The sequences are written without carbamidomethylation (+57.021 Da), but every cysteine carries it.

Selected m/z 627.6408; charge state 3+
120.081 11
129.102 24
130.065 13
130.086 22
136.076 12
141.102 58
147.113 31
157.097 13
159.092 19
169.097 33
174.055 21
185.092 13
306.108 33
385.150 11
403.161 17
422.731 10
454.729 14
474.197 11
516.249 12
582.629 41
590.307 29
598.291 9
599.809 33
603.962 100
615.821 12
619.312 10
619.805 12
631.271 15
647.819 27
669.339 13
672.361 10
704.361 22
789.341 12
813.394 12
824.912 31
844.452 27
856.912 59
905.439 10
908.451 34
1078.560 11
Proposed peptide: APSW(diox)IDTGLSEM(ox)RLEK [probable, 90%]
PTMs: dioxidation on W4 and oxidation on M12
Monoisotopic mass: 1879.8986 Da
Mass error: +1.1 ppm
Share of listed intensity explained: 79%
Bond coverage: 9 of 15
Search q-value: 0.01
Protein's organism: Bos taurus
Neutral mass: 1879.901 Da
Fragment annotation:
mz,ion
147.113,y1
908.451,y7
454.729,y7(2+)
1078.560,y9
590.307,y10(2+)
647.819,y11(2+)
704.361,y12(2+)
813.394,y13(2+)
856.912,y14(2+)
905.439,y15(2+)
603.962,y15(3+)
169.097,b2
474.197,b4
129.102,y1-H2O
130.086,y1-NH3
844.452,y7-CH4SO
422.731,y7-CH4SO(2+)
615.821,y11-CH4SO(2+)
672.361,y12-CH4SO(2+)
824.912,y14-CH4SO(2+)
141.102,a2
157.097,internal PS-CO
185.092,internal PS
306.108,internal SW(diox)
385.150,internal PSW(diox)-H2O
403.161,internal PSW(diox)
516.249,internal PSW(diox)I
631.271,internal PSW(diox)ID
159.092,imm W

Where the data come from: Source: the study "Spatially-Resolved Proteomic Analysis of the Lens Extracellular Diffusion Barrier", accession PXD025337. Taxon: Bos taurus. Proteins were subjected to digestion with trypsin. Instrument: Q Exactive Plus; fragmentation: HCD.